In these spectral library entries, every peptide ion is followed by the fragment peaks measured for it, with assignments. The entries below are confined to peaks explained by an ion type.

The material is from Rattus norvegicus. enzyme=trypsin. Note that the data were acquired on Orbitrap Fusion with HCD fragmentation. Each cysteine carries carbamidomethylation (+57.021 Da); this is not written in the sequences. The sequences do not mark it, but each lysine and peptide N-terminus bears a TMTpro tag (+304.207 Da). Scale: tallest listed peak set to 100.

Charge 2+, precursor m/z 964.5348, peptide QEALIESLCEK
290.081 3 internal-CE
305.214 42 tag ion
405.278 14 a1
433.273 62 b1
451.320 78 y1
470.762 6 y5^2+
534.320 9 a2
562.315 58 b2
562.352 4 y2-18
580.362 26 y2
605.357 12 a3
633.352 90 b3
718.441 13 a4
740.393 41 y3
746.436 100 b4
831.525 8 a5
853.477 19 y4
859.520 47 b5
940.509 38 y5
955.531 5 p-18^2+
956.029 7 p-17^2+
960.570 4 a6
988.562 43 b6
1051.540 4 y6-18
1057.583 10 b7-18
1069.552 34 y6
1075.594 16 b7
1170.668 13 b8-18
1182.637 22 y7
1188.676 5 b8
1295.719 9 y8
1348.711 5 b9
1366.756 8 y9
1460.721 3 b10-17
1495.789 8 y10
Conf.: 99%

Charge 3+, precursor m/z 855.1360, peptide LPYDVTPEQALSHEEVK
199.108 5 internal-TP
200.103 4 internal-QA
225.098 8 internal-SH
227.103 14 internal-PE
240.098 4 internal-EQ-18
258.108 4 internal-EQ
267.109 4 internal-HE
305.214 40 tag ion
354.141 3 internal-SHE
355.161 23 internal-PEQ
376.150 26 internal-PYD
390.304 31 a1
396.152 4 internal-HEE
418.298 100 b1
426.198 15 internal-PEQA
451.320 51 y1
473.270 16 y5^2+
475.218 5 internal-PYDV
483.184 3 internal-SHEE
516.785 5 y6^2+
550.388 19 y2
573.329 5 y7^2+
576.266 7 internal-PYDVT
661.420 5 y3-18
678.414 6 b3
679.431 23 y3
785.923 13 y11^2+
790.462 4 y4-18
793.441 42 b4
808.473 27 y4
836.447 4 y12^2+
892.510 18 b5
942.986 4 b14^2+
945.533 17 y5
975.547 7 b6-18
993.557 37 b6
1007.510 4 b15^2+
1032.564 21 y6
1073.550 7 y16^2+
1145.648 7 y7
1216.686 8 y8
1570.842 8 y11
Conf.: 99%

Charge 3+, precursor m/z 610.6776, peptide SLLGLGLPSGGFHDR
120.081 7 imm F
143.118 8 internal-LG-28
157.097 8 internal-PS-28
158.092 2 y1-17
171.113 4 internal-LG
175.119 28 y1
185.092 6 internal-PS
224.103 2 internal-PSG-18
228.134 4 internal-GLG
242.113 2 internal-PSG
253.093 4 internal-HD
285.135 1 internal-FH
290.146 3 y2
299.135 2 internal-PSGG
305.214 6 tag ion
344.661 4 y6^2+
364.251 2 a1
388.177 10 y7^2+
392.246 19 b1
410.178 6 y3-17
427.204 6 y3
427.698 3 y8-18^2+
436.704 20 y8^2+
446.203 2 internal-PSGGF
477.335 5 a2
487.319 4 b2-18
505.330 35 b2
574.273 2 y4
583.262 5 internal-PSGGFH
590.420 4 a3
618.414 30 b3
631.294 5 y5
671.290 2 y6-17
675.435 94 b4
688.316 24 y6
757.337 5 y7-18
758.320 1 y7-17
760.525 5 a5
775.347 41 y7
788.520 19 b5
817.546 3 a6
827.529 2 b6-18
845.541 72 b6
854.389 8 y8-18
855.376 6 y8-17
872.400 100 y8
930.630 4 a7
958.624 5 b7
985.486 2 y9
1042.505 7 y10
Conf.: 99%

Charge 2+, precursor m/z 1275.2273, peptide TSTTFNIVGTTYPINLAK
136.076 6 imm Y
183.149 10 internal-PI-28
211.144 7 internal-PI
261.123 3 internal-YP
262.118 3 internal-FN
305.215 38 tag ion
325.187 25 internal-PIN
378.268 5 a1
406.262 41 b1
438.271 9 internal-PINL
451.320 100 y1
488.250 4 internal-YPIN
493.294 19 b2
522.357 60 y2
566.347 5 a3
576.330 7 b3-18
594.342 27 b3
635.441 23 y3
667.394 6 a4
677.378 13 b4-18
695.389 35 b4
732.459 4 y4-17
749.484 34 y4
814.463 12 a5
824.447 6 b5-18
842.457 20 b5
928.505 12 a6
938.493 3 b6-18
942.594 5 y6-17
956.500 71 b6
959.620 61 y6
1041.593 6 a7
1051.575 5 b7-18
1069.585 47 b7
1122.685 8 y7
1168.652 22 b8
1223.732 5 y8
1224.735 7 y8 isotope
1225.673 5 b9
1226.675 6 b9 isotope
1381.800 7 y10
1382.803 11 y10 isotope
1409.759 3 b11-18
1410.759 5 b11-18 isotope
1480.870 3 y11
Conf.: 99%

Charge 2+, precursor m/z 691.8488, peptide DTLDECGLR
143.118 4 internal-GL-28
157.108 2 y1-18
158.092 12 y1-17
171.113 2 internal-GL
175.119 48 y1
218.059 4 internal-CG
245.077 5 internal-DE
271.176 4 y2-17
288.203 7 y2
290.081 2 internal-EC
305.214 4 tag ion
328.198 8 y3-17
329.091 5 internal-ECG-18
330.166 4 internal-TLD
331.143 4 internal-CGL
345.224 11 y3
347.102 3 internal-ECG
420.241 22 b1
462.128 4 internal-DECG
488.228 9 y4-17
503.278 1 b2-18
505.255 37 y4
521.289 9 b2
606.378 3 a3
616.287 5 y5-18
616.364 2 b3-18
617.271 4 y5-17
634.297 100 y5
634.373 11 b3
682.843 3 p-18^2+
732.298 6 y6-17
749.324 7 y6
749.400 32 b4
850.446 3 a5
862.408 6 y7
878.442 10 b5
946.434 2 y8-17
963.455 61 y8
1010.476 2 a6
1038.472 3 b6
1095.494 9 b7
Conf.: 99%